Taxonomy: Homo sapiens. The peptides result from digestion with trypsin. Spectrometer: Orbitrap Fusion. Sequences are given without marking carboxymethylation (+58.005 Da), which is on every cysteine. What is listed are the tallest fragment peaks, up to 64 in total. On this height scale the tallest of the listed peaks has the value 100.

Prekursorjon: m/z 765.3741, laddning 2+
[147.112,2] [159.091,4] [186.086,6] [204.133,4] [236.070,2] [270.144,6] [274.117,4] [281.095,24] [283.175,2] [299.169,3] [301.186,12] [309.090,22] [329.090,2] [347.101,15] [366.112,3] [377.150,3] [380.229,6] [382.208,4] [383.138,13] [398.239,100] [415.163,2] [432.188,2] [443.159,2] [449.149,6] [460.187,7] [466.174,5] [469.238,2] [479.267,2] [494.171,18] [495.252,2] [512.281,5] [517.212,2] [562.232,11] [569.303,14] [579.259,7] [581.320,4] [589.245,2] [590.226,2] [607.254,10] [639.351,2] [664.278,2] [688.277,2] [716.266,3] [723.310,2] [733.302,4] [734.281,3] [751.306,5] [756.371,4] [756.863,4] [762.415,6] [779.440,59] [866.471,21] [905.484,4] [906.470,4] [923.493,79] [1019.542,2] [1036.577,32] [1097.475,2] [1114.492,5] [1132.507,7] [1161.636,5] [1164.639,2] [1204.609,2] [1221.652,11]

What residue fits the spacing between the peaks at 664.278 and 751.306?
Gap of 87.028 observed, consistent with residue mass 87.032 for serine (S).

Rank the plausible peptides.
1. FCGQLGSPLGNPPGK, very strong, 99%

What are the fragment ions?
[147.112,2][y1+] [159.091,4][?] [186.086,6][GQ internal] [204.133,4][y2+] [236.070,2][?] [270.144,6][?] [274.117,4][?] [281.095,24][a2+] [283.175,2][y3-H2O+] [299.169,3][GQL internal] [301.186,12][y3+] [309.090,22][b2+] [329.090,2][?] [347.101,15][CGQ internal] [366.112,3][b3+] [377.150,3][?] [380.229,6][y4-H2O+] [382.208,4][PLGN internal] [383.138,13][?] [398.239,100][y4+] [415.163,2][?] [432.188,2][?] [443.159,2][?] [449.149,6][?] [460.187,7][CGQL internal] [466.174,5][a4+] [469.238,2][?] [479.267,2][?] [494.171,18][b4+] [495.252,2][y5-NH3+] [512.281,5][y5+] [517.212,2][?] [562.232,11][?] [569.303,14][y6+] [579.259,7][a5+] [581.320,4][?] [589.245,2][b5-H2O+] [590.226,2][b5-NH3+] [607.254,10][b5+] [639.351,2][?] [664.278,2][b6+] [688.277,2][?] [716.266,3][?] [723.310,2][a7+] [733.302,4][b7-H2O+] [734.281,3][b7-NH3+] [751.306,5][b7+] [756.371,4][precursor-H2O++] [756.863,4][precursor-NH3++] [762.415,6][y8-NH3+] [779.440,59][y8+] [866.471,21][y9+] [905.484,4][y10-H2O+] [906.470,4][y10-NH3+] [923.493,79][y10+] [1019.542,2][y11-NH3+] [1036.577,32][y11+] [1097.475,2][?] [1114.492,5][b11-H2O+] [1132.507,7][b11+] [1161.636,5][?] [1164.639,2][y12+] [1204.609,2][?] [1221.652,11][y13+]

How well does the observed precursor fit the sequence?
Error in ppm: -0.5 (calculated m/z 765.3745).

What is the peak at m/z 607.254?
That peak, m/z 607.254, is b5+: the first 5 residues (FCGQL), charge 1+.

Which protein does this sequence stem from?
Complement C1r subcomponent (C1R, P00736), residues 88 to 102.

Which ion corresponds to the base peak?
The peak at m/z 398.239 is the ion y4+, which here means the last 4 residues (PPGK), charge 1+.